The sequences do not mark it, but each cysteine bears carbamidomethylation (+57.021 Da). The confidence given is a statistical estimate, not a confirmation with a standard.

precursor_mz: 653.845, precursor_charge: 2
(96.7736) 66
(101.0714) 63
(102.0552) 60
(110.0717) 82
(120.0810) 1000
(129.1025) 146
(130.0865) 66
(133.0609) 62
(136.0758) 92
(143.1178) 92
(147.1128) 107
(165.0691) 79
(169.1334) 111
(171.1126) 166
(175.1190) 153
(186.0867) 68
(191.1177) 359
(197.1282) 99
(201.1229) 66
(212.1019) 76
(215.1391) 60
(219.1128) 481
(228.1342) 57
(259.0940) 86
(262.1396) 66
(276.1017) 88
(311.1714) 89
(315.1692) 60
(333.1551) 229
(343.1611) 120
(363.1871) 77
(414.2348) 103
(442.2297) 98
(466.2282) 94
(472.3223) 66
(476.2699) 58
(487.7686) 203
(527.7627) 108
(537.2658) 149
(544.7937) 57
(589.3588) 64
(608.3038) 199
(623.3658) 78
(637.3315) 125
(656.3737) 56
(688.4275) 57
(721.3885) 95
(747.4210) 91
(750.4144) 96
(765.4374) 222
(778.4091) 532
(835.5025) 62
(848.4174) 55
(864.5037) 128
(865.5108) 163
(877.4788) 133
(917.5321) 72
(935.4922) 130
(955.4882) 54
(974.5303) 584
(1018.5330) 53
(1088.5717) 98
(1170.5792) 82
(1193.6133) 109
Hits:
1. FANPVGLAAGFDK [99%]
Modifications: none | Monoisotopic mass: 1305.6717 Da | Neutral mass: 1305.675 Da | Residues the ladder does not order: F1-A2, G10-F11
Marked peaks:
F immonium	120.0810
y10	974.5303
y8	778.4091
b2	219.1128
a2	191.1177
b3	333.1551
y10(2+)	487.7686
y6	608.3038
internal GL	171.1126
y5	537.2658
y1-H2O	129.1025
y9	877.4788
internal PV-CO	169.1334
y1	147.1128
internal PV	197.1282
y11	1088.5717
y7	721.3885
y4	466.2282
internal GL-CO	143.1178
internal NPV	311.1714
internal NP	212.1019
internal AN	186.0867
y2	262.1396
y1-NH3	130.0865
y11(2+)	544.7937

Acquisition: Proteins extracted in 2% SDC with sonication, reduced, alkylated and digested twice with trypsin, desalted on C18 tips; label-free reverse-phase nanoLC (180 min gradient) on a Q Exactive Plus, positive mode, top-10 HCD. Enzyme: trypsin. The technique used to fragment the peptides was HCD.